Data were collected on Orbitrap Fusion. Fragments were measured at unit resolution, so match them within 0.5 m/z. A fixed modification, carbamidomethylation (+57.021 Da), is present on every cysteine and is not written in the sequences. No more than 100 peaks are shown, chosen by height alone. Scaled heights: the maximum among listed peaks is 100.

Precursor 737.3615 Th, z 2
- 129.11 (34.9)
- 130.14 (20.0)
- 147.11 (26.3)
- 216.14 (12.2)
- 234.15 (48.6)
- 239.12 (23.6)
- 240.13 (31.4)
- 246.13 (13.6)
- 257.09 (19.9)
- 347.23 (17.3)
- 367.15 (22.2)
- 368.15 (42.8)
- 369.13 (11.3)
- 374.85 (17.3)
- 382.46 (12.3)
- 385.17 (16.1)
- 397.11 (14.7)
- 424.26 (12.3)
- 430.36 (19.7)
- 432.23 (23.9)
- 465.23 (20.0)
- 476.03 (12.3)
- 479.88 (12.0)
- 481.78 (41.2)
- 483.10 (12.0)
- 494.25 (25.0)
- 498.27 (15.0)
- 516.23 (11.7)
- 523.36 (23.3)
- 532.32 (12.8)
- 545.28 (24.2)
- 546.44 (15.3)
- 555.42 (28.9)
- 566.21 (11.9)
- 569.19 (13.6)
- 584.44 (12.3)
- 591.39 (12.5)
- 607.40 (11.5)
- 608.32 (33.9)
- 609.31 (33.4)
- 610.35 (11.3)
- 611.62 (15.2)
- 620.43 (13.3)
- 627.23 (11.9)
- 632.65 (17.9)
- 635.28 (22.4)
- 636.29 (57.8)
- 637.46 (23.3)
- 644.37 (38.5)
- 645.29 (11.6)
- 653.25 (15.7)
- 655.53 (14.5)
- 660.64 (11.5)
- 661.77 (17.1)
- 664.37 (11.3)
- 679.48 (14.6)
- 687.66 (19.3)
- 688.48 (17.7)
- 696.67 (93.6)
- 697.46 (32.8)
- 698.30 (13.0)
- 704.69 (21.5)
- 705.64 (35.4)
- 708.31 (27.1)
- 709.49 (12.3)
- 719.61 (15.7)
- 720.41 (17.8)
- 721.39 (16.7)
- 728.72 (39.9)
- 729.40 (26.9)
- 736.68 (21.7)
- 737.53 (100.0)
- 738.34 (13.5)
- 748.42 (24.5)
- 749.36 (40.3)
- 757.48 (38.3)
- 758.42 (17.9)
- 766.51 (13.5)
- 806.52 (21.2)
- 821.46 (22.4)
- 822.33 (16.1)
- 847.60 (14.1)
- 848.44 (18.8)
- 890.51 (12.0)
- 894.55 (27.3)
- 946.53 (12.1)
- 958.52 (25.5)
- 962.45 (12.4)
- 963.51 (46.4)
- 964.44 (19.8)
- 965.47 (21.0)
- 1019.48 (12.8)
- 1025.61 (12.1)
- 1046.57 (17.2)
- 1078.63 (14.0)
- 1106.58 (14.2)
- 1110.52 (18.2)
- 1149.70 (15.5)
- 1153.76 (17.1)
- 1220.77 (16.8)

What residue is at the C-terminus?
K, that is, lysine.

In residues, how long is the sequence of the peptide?
Residue count: 12.

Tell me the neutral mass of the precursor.
1472.708 Da, calculated as (m/z − 1.00728) × 2.

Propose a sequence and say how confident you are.
1) QQQMHIVDM[+15.9949]LSK, very strong, 99%

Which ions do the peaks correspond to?
129.11 (y1-H2O) | 147.11 (y1) | 216.14 (y2-H2O) | 234.15 (y2) | 239.12 (b2-H2O) | 240.13 (b2-NH3) | 257.09 (b2) | 347.23 (y3) | 367.15 (b3-H2O) | 368.15 (b3-NH3) | 369.13 (b3-NH3 M+1) | 385.17 (b3) | 479.88 (y8^2) | 494.25 (y4) | 498.27 (b4-H2O) | 516.23 (b4) | 545.28 (y9^2) | 635.28 (b5-H2O) | 636.29 (b5-NH3) | 637.46 (b5-NH3 M+1) | 653.25 (b5) | 708.31 (y6) | 709.49 (y6 M+1) | 728.72 (precursor-H2O^2) | 748.42 (b6-H2O) | 749.36 (b6-NH3) | 821.46 (y7) | 848.44 (b7-NH3) | 958.52 (y8) | 962.45 (b8-H2O)

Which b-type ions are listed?
b2, b3, b4 and b5.

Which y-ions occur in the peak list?
y1, y2, y3, y4, y6, y7, y8 and y9.

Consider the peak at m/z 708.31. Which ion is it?
m/z 708.31 is labelled y6, which refers to the last 6 residues (VDMLSK), charge 1+.